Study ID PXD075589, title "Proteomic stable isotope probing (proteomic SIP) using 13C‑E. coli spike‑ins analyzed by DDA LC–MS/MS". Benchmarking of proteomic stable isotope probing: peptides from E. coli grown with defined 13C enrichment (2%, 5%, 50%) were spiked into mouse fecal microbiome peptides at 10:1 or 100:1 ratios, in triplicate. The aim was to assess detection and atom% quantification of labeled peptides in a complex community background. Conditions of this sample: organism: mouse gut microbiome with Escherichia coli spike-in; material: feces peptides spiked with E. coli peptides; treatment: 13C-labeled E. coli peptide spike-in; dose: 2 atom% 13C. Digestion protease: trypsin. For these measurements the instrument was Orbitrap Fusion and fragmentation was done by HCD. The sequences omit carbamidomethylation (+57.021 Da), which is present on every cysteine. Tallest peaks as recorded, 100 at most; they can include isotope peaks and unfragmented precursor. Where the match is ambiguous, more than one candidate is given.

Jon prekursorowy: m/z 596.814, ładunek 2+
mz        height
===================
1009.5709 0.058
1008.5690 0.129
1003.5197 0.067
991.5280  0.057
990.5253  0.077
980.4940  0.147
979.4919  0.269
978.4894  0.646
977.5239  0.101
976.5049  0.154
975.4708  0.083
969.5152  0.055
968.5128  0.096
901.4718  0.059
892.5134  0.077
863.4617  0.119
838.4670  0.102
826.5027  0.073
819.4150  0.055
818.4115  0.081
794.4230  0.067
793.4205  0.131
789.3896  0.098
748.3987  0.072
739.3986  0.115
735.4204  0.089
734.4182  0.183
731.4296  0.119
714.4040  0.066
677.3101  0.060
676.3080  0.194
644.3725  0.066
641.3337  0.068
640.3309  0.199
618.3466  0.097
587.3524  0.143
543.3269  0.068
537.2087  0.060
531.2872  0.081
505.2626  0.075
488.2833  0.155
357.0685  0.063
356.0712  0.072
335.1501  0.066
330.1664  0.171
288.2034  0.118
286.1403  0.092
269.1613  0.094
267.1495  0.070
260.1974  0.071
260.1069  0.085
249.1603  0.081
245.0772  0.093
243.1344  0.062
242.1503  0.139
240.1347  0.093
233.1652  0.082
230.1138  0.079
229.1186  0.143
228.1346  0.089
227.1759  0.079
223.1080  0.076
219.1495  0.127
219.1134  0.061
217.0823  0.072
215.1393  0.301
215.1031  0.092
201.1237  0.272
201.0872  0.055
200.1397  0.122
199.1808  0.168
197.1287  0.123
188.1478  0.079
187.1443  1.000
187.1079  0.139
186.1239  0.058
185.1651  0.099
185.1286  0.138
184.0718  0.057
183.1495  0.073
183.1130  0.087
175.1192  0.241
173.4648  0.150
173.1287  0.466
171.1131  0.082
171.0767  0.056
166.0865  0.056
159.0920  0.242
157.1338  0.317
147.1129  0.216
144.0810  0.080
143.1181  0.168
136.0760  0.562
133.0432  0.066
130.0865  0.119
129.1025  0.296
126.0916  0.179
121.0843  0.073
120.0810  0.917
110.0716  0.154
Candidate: TLDEFVAEIR (99%)
Modifications: none | Molecular formula: C53H85N13O18 | Calculated monoisotopic mass: 1191.6136 Da | Explained intensity: 34% | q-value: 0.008 | Neutral mass: 1191.613 Da | Order not shown by the fragments: T1-L2, A7-E8
Peak assignments: 120.0810 is imm F; 121.0843 is imm F isotope; 175.1192 is y1; 187.1443 is a2; 188.1478 is a2 isotope; 197.1287 is b2-H2O; 215.1393 is b2; 288.2034 is y2; 330.1664 is b3; 488.2833 is y4; 587.3524 is y5; 734.4182 is y6; 735.4204 is y6 isotope; 863.4617 is y7; 978.4894 is y8; 979.4919 is y8 isotope; 980.4940 is y8 2nd isotope